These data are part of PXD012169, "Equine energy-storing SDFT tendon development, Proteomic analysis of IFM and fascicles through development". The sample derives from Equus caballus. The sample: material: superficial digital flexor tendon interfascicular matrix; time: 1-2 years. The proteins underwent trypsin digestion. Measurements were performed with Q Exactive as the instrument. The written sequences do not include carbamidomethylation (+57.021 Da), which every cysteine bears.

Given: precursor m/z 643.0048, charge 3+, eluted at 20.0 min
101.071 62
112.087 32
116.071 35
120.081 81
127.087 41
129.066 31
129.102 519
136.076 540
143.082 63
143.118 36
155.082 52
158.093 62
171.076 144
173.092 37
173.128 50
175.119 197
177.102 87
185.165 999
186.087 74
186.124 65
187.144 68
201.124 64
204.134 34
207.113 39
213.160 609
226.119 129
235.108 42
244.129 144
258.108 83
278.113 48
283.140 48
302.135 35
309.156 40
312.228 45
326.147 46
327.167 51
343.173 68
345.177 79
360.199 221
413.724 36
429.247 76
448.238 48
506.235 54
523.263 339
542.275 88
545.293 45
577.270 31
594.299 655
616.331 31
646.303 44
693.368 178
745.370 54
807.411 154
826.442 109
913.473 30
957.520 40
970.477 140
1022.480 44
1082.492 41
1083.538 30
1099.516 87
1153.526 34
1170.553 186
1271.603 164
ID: VLVTDKTAEYNVAYGQR (confidence 0.99)
Molecular formula: C85H135N23O28
Monoisotopic mass: 1925.9847 Da
Explained intensity: 72%
Bonds covered: 12 of 16
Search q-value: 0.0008
Organism: Equus caballus
Order not shown by the fragments: V1-L2, T4-K6, G15-Q16
Peak labels:
185.165: a(2)
594.299: y(5)
213.160: b(2)
136.076: immonium Y
523.263: y(4)
360.199: y(3)
175.119: y(1)
1170.553: y(10)
693.368: y(6)
1271.603: y(11)
807.411: y(7)
244.129: internal DK
970.477: y(8)
1099.516: y(9)
345.177: internal TDK
186.087: internal GQ
343.173: y(3)-NH3
201.124: internal VT
101.071: immonium Q
158.093: y(1)-NH3
506.235: y(4)-NH3
155.082: internal TA-H2O
327.167: internal TDK-H2O
173.128: internal VT-CO
278.113: internal YN
312.228: b(3)
235.108: internal AY
1082.492: y(9)-NH3
957.520: b(9)
207.113: internal AY-CO
173.092: internal TA
302.135: internal TAE
1153.526: y(10)-NH3
112.087: immonium R-NH3
577.270: y(5)-NH3